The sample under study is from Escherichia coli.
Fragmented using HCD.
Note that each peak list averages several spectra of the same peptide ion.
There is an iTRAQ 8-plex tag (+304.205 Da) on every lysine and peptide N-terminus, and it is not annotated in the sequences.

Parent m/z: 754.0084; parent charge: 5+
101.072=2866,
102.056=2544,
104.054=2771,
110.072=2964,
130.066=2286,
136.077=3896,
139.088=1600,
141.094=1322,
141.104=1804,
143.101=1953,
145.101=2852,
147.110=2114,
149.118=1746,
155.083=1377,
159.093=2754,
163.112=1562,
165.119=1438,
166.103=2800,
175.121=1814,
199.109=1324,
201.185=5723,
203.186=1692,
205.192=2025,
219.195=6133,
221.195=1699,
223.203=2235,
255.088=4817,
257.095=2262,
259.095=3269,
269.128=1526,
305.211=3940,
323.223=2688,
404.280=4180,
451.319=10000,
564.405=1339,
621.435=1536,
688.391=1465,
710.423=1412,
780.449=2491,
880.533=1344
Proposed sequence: VPLDPNVHQAIAMVESDDVAPGNVLGIMQK
Probability correct: 60%
Competing matches: none close
Interpreted peaks:
* 451.319 = y(1)
* 710.423 = y(3)
* 880.533 = y(5)
* 404.280 = b(1)
* 688.391 = b(10)++
* 780.449 = b(12)++
* 269.128 = PGN internal
* 101.072 = imm Q
* 102.056 = imm E
* 104.054 = imm M
* 110.072 = imm H
* 305.211 = whole tag